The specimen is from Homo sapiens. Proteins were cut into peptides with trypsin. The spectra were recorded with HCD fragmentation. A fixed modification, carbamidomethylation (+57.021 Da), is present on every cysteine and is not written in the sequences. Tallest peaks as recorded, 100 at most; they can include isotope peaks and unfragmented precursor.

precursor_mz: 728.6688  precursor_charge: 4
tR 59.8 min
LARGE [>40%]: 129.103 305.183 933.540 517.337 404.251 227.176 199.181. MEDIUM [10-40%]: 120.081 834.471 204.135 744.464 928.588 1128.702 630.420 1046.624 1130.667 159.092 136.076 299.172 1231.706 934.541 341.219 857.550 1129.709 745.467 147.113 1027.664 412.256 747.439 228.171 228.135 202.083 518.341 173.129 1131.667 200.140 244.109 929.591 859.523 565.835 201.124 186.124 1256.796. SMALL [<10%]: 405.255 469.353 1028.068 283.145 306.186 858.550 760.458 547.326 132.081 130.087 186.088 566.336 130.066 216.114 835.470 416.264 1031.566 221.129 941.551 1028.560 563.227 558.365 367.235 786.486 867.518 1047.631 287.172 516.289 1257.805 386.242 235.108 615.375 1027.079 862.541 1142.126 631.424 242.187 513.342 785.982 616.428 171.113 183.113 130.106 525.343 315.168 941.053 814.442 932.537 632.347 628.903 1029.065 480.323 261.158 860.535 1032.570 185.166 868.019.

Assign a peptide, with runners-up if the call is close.
VKKIFGWGDFYSNIKTVALNLLVTGK (very high)

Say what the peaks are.
y1-H2O = 129.103 | y3 = 305.183 | y5 = 517.337 | y4 = 404.251 | int. LL = 227.176 | int. LL-CO = 199.181 | Imm-F = 120.081 | y2 = 204.135 | y7 = 744.464 | y9 = 928.588 | y11 = 1128.702 | y6 = 630.420 | Imm-W = 159.092 | Imm-Y = 136.076 | int. ALN = 299.172 | int. LNL = 341.219 | y8 = 857.550 | y11+i = 1129.709 | y7+i = 745.467 | y1 = 147.113 | y10 = 1027.664 | int. ALNL = 412.256 | b2 = 228.171 | int. NI = 228.135 | int. SN = 202.083 | y5+i = 518.341 | int. TV-CO = 173.129 | int. NI-CO = 200.140 | int. GW = 244.109 | y9+i = 929.591 | b7 = 859.523 | int. TV = 201.124 | y2-H2O = 186.124 | y12 = 1256.796 | y4+i = 405.255 | b4 = 469.353 | b18(2+) = 1028.068 | y3+i = 306.186 | y8+i = 858.550 | y1-NH3 = 130.087 | int. GW-CO = 216.114 | b9 = 1031.566 | y17(2+)+i = 941.551 | y15(2+)+i = 786.486 | y16(2+) = 867.518 | y3-H2O = 287.172 | b9(2+) = 516.289 | y12+i = 1257.805 | y4-H2O = 386.242 | y19(2+) = 1027.079 | y6+i = 631.424 | int. KI = 242.187 | y15(2+) = 785.982 | int. VA = 171.113 | int. TV-H2O = 183.113 | y1-H2O+i = 130.106 | int. SNI = 315.168 | y17(2+) = 941.053 | y17-NH3(2+) = 932.537 | y12(2+) = 628.903 | int. IF = 261.158 | b9+i = 1032.570 | y16(2+)+i = 868.019

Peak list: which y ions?
y1, y2, y3, y4, y5, y6, y7, y8, y9, y10, y11, y12, y15, y16, y17 and y19.

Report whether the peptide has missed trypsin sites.
Yes: after K2, K3 and K15 (3 in all).

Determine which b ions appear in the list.
b2, b4, b7, b9 and b18.

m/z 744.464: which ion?
The peak at m/z 744.464 is the ion y7, which here means the last 7 residues (NLLVTGK), charge 1+.